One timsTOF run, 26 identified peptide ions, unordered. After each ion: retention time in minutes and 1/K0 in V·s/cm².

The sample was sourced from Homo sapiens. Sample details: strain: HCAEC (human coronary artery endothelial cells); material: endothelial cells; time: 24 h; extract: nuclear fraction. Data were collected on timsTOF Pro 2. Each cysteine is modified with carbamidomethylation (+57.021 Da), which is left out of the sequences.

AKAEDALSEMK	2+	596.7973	12.2	0.919
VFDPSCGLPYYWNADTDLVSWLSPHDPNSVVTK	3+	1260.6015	52.2	1.129
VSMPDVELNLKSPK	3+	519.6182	30.5	0.837
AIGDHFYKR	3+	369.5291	9.7	0.698
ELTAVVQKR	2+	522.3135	10.1	0.873
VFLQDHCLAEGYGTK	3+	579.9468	23.1	0.803
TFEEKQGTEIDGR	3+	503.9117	10.4	0.735
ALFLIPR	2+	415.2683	35.4	0.769
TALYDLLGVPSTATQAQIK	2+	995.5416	45.2	1.168
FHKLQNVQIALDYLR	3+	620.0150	33.3	0.861
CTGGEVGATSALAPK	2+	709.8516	16.0	0.969
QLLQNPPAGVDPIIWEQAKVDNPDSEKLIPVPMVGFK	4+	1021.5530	50.5	1.185
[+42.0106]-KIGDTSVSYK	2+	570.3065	13.4	0.882
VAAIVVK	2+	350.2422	13.5	0.693
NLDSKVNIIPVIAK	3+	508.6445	33.6	0.859
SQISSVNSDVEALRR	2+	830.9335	20.0	1.100
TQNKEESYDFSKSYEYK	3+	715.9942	14.8	0.963
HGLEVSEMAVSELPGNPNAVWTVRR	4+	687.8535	39.8	0.971
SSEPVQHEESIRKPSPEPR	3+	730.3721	9.1	0.895
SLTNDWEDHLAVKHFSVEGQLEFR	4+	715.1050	39.3	0.903
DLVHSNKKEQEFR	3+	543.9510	8.5	0.839
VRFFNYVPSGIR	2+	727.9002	32.1	1.006
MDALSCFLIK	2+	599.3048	42.4	0.889
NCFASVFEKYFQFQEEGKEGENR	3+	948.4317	43.4	1.093
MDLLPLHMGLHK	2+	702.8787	34.2	1.006
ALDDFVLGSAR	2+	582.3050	34.1	0.875